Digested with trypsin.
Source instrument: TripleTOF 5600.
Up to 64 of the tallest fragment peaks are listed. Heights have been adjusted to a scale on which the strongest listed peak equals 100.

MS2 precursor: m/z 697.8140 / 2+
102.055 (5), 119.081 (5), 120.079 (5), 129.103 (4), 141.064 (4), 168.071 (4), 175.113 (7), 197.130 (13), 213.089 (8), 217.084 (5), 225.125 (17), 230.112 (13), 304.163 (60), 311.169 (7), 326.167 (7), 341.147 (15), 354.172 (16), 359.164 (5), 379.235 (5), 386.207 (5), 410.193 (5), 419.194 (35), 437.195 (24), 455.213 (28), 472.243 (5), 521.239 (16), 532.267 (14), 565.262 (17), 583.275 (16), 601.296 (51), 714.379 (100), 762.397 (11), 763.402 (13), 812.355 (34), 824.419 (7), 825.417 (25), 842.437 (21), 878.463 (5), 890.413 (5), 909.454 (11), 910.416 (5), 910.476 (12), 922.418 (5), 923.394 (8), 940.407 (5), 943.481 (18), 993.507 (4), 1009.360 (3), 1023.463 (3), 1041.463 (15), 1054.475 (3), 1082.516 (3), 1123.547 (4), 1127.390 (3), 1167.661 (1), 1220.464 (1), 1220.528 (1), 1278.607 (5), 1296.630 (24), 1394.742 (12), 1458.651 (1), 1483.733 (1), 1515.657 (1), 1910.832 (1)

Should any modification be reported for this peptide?
Yes. What should be reported: cyclisation to pyroglutamate on the N-terminus and phosphorylation on S7.

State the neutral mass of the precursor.
Take the m/z, subtract 1.00728, multiply what remains by 2, and you get 1393.613 Da.

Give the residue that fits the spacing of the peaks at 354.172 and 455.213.
The separation is 101.041, consistent with threonine (T) at residue mass 101.048.

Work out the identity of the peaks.
y2 (304.163), y3 (419.194), y4 (532.267), y6 (812.355), y7 (940.407), y8 (1041.463), y8^2 (521.239), b2 (225.125), b3 (354.172), b4 (455.213), b5 (583.275), b10 (1220.528), y5-H3PO4 (601.296), y6-H3PO4 (714.379), y7-H3PO4 (842.437), y7-H2O (922.418), y7-NH3 (923.394), y8-H3PO4 (943.481), y8-H2O (1023.463), y8-H3PO4^2 (472.243), b4-H2O (437.195), b5-H2O (565.262), b8-H3PO4 (878.463), b9-H3PO4 (993.507), a2 (197.130), a3 (326.167), Imm-E (102.055)

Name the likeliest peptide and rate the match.
[-17.0265]-QIETQLS[+79.9663]LDER
P(correct): 99%

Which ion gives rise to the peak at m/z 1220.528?
The peak at m/z 1220.528 is assigned to b10, which represents the first 10 residues (QIETQLSLDE), charge 1+.

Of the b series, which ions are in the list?
b2, b3, b4, b5 and b10.

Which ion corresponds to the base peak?
Identity of m/z 714.379: y6-H3PO4 - the last 6 residues (LSLDER), charge 1+ after loss of phosphoric acid.

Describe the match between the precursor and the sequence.
We calculate m/z 697.8136, so the error is +0.6 ppm.